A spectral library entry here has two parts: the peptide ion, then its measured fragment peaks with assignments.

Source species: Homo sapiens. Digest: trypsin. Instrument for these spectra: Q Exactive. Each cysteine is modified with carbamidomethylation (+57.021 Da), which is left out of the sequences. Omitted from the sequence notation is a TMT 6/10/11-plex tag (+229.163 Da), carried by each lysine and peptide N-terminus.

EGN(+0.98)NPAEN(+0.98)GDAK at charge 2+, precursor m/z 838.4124
112.087(4.3) 113.071(1.6) 115.087(5.3) 116.071(5.2) 120.081(14.2)
133.097(1.2) 136.076(11.1) 141.102(1.4) 156.065(2.2) 157.108(2.4)
158.092(14.3) 167.081(1.7) 169.097(2.0) 173.092(1.3) 173.150(4.4)
175.119(34.2) 175.156(2.6) 184.060(9.0) 186.153(4.3) 188.159(2.3)
190.097(8.8) 201.087(5.9) 202.071(4.0) 215.085(1.3) 217.097(1.5)
227.102(2.4) 230.170(45.5)[cleaved tag] 235.107(5.3) 243.080(1.9) 244.093(1.6)[int(GDA)]
248.180(2.0) 255.097(14.9) 260.139(1.4) 262.154(2.0) 265.117(1.4)
269.124(2.7) 273.108(4.5) 287.134(2.4) 287.150(2.9) 293.112(1.7)
304.176(2.8) 305.098(1.7) 305.161(12.3) 315.130(1.7) 316.114(1.4)[int(AEN(+0.98))]
322.187(100.0) 328.129(1.3) 331.218(5.7)[a1] 346.140(1.8) 348.166(2.6)
359.212(10.1)[b1] 372.122(2.9) 376.276(15.2)[y1] 391.208(4.7) 402.151(2.1)
402.177(3.6) 413.167(1.3)[int(PAEN(+0.98))] 416.234(7.1)[b2] 419.204(3.7) 420.185(3.3)
433.261(2.4) 434.244(4.5) 436.231(1.7) 437.213(3.5) 437.235(2.9)
447.313(29.3)[y2] 459.277(5.8) 467.226(1.6) 473.328(1.7) 485.256(2.5)
487.307(1.2) 504.335(3.0) 530.278(1.2) 531.261(46.8)[b3] 562.340(2.7)[y3]
600.284(2.2) 616.325(1.4) 617.308(3.1)[a4] 619.361(24.2)[y4] 627.295(1.2)[b4-H2O]
628.278(1.3)[b4-NH3] 644.320(2.0) 645.303(13.1)[b4] 667.399(2.6) 688.381(1.4)
734.387(9.3)[y5] 738.357(7.4) 738.435(2.7) 742.357(2.3)[b5] 785.401(1.8)[a6]
813.397(2.8)[b6] 845.422(1.6)[y6-H2O] 863.433(2.6)[y6] 914.442(1.6)[a7] 942.438(2.2)[b7]
1031.521(5.0)[y8] 1057.463(5.3)[b8] 1128.539(1.5)[y9-NH3] 1145.560(3.3)[y9] 1229.516(2.5)[b10]
P(correct): 98%

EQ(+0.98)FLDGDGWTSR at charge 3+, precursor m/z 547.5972
110.071(4.2) 112.086(4.6)[imm R-NH3] 115.021(7.0) 115.086(4.3) 116.070(6.1)
120.080(95.8)[imm F] 132.080(8.6) 134.044(4.9) 136.075(16.5) 145.060(5.8)[int(DG-CO)]
158.092(11.7)[y1-NH3] 159.091(37.6)[imm W] 160.042(4.2) 165.054(3.2) 171.076(2.8)[int(TS-H2O)]
173.055(7.8)[int(DG)] 173.149(4.3) 175.118(37.7)[y1] 176.019(12.8) 181.097(3.2)
182.080(3.3) 184.096(3.2) 186.112(20.1) 186.152(2.7) 187.086(5.9)
189.086(3.7)[int(TS)] 198.076(3.3) 198.086(3.0) 201.123(11.6)[int(LD-CO)] 203.102(5.6)
210.025(5.6) 211.008(3.5) 213.086(3.0) 214.107(16.1) 216.112(7.2)[int(GW-CO)]
220.096(9.0) 227.065(5.9) 229.118(6.8)[int(LD)] 230.169(36.6)[cleaved tag] 231.097(4.7)
244.108(8.2)[int(GW)] 245.076(3.7) 245.124(5.9)[y2-NH3] 248.091(5.6) 248.180(2.7)
262.150(8.9)[y2] 263.105(9.6) 273.211(3.5) 288.203(4.8) 301.206(3.5)
309.687(2.9) 312.155(7.0) 329.133(6.7) 331.127(13.9) 331.216(11.1)[a1]
340.149(9.3) 345.196(5.7) 346.171(5.3)[y3-NH3] 359.212(31.3)[b1] 363.197(25.6)[y3]
370.150(2.9) 376.274(41.8) 376.298(2.8) 447.313(2.8) 460.169(4.5)
460.259(30.7)[a2] 466.239(2.8) 480.264(2.7) 487.305(8.6) 488.254(100.0)[b2]
489.358(2.8) 504.333(15.2) 507.315(9.6) 508.260(3.6) 508.317(10.5)
537.276(10.1) 549.277(7.9)[y4] 606.297(26.7)[y5] 607.333(27.0)[a3] 611.291(3.1)
617.312(5.5)[b3-H2O] 617.415(9.6) 618.352(2.8) 619.349(5.7) 635.322(58.2)[b3]
635.373(8.7) 636.377(10.1) 666.309(2.9) 667.314(3.3) 668.311(9.6)
684.345(6.8) 720.411(3.2)[a4] 748.405(6.1)[b4] 760.333(4.0)[y7-H2O] 778.346(11.5)[y7]
786.386(3.7) 787.387(6.9) 863.432(4.3)[b5] 875.364(4.3)[y8-H2O] 893.373(9.8)[y8]
P(correct): 99%

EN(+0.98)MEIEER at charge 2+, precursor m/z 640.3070
110.071(16.8) 112.087(11.9)[imm R-NH3] 113.071(4.1) 115.086(15.4) 116.070(17.0)
120.081(38.1) 133.043(4.9) 136.075(10.3) 141.102(4.8) 154.061(5.1)
156.076(5.7) 158.092(34.1)[y1-NH3] 169.097(7.0) 170.044(4.5) 170.081(3.8)
173.149(7.7) 175.119(100.0)[y1] 175.156(5.3) 178.053(3.9) 179.036(3.8)
181.060(4.1) 183.112(5.3) 185.092(4.1) 186.123(6.0) 186.152(9.0)
187.071(5.6) 188.159(4.6) 195.076(6.5) 197.128(6.5) 198.076(7.2)
199.071(6.7) 201.123(5.4) 207.112(6.2) 211.107(4.1) 213.086(11.1)
215.138(6.2) 226.118(7.6) 227.102(5.7) 230.065(6.3) 230.170(82.4)[cleaved tag]
232.063(5.5) 232.140(9.8) 235.107(5.5) 240.134(6.1) 241.081(10.5)
243.133(5.5) 245.076(3.8) 245.124(7.9) 248.180(10.4) 259.092(3.9)
261.090(6.7) 262.151(4.6) 269.124(10.1) 270.107(4.0) 271.175(4.3)
283.176(8.5) 286.151(6.1)[y2-H2O] 287.135(7.6)[y2-NH3] 288.202(3.7) 301.207(3.9)
304.161(41.2)[y2] 311.172(3.8) 331.217(13.7)[a1] 342.129(8.4) 345.196(6.2)
352.105(3.7) 353.181(6.2) 359.213(11.6)[b1] 370.115(4.6) 376.117(7.6)[int(N(+0.98)ME)]
376.275(34.0) 387.141(4.2) 392.192(5.3) 398.166(4.3) 402.255(6.6)
473.253(3.7) 474.239(50.6)[b2] 493.253(6.9) 505.318(7.8) 540.260(11.8)
540.339(11.9) 546.289(9.6)[y4] 605.279(22.1)[b3] 706.326(18.8)[a4] 733.339(4.7)
734.320(59.9)[b4] 762.416(4.3) 806.368(28.0)[y6] 819.411(4.3)[a5] 832.348(4.2)
847.405(14.3)[b5] 921.398(10.4)[y7] 948.456(3.9)[a6] 976.448(5.4)[b6] 1050.438(4.9)
1107.463(6.1) 1122.494(5.1) 1123.483(10.0) 1124.496(14.2) 1125.486(14.8)
P(correct): 99%

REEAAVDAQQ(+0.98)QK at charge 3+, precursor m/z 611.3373
110.071(34.6) 112.087(3.8)[imm R-NH3] 159.076(5.6)[int(DA-CO)] 173.149(10.7) 175.119(13.8)
175.156(6.0) 186.153(8.6) 187.071(5.2)[int(DA)] 188.159(5.1) 193.639(3.2)[b1²⁺]
200.102(3.5)[int(AQ)] 215.102(3.9)[int(VD)] 229.166(3.2) 230.170(100.0)[cleaved tag] 240.097(3.3)
241.081(4.7) 244.162(4.3) 248.180(4.6) 258.160(3.3)[b2²⁺] 273.212(4.6)
286.138(3.7)[int(AVD)] 299.672(3.3) 301.207(7.5) 301.242(9.5) 304.161(5.5)
308.684(9.6) 322.681(24.4)[b3²⁺] 329.238(13.4) 331.217(3.9) 344.201(10.0)
344.249(6.0) 355.069(3.5) 358.199(10.1)[b4²⁺] 359.213(6.5) 372.216(3.9)
376.275(63.0)[y1] 379.721(28.2) 393.718(21.5)[b5²⁺] 400.275(6.4) 429.254(17.4)
430.284(6.8) 433.203(8.3) 443.252(12.6)[b6²⁺] 451.767(5.1) 463.259(3.6)
464.773(10.3) 473.329(3.2) 483.310(3.3) 486.325(3.2)[y2-H2O] 487.306(17.3)[y2-NH3]
491.302(11.1) 498.287(4.6)[b2-NH3] 500.766(94.8)[b7²⁺] 501.322(6.4) 504.333(29.6)[y2]
535.791(3.2) 536.285(9.1)[b8²⁺] 539.338(6.0) 544.796(9.7) 548.230(3.2)
567.333(11.2) 586.317(3.1) 600.314(4.8)[b9²⁺] 606.329(10.8) 615.366(11.6)[y3-H2O]
616.349(15.3)[y3-NH3] 627.329(12.2)[b3-NH3] 630.366(6.8) 633.376(28.2)[y3] 644.356(8.3)[b3]
676.334(3.1) 698.365(20.3)[b4-NH3] 715.392(8.6)[b4] 721.354(7.7) 726.400(3.1)
731.377(6.6) 744.409(16.8)[y4-NH3] 749.351(3.8) 758.434(16.9)[a5] 761.435(7.0)[y4]
769.403(22.3)[b5-NH3] 786.427(21.6)[b5] 792.392(3.7) 797.434(4.2) 815.444(6.1)[y5-NH3]
816.448(7.7) 832.470(7.2)[y5] 846.403(11.3) 857.502(8.1)[a6] 885.497(4.9)[b6]
893.439(7.5) 928.539(5.0) 947.496(5.1)[y6] 983.496(8.1)[b7-NH3] 1000.524(37.9)[b7]
1064.543(4.1) 1065.543(5.0) 1066.556(12.1) 1071.559(5.8)[b8] 1171.626(3.6)
P(correct): 99%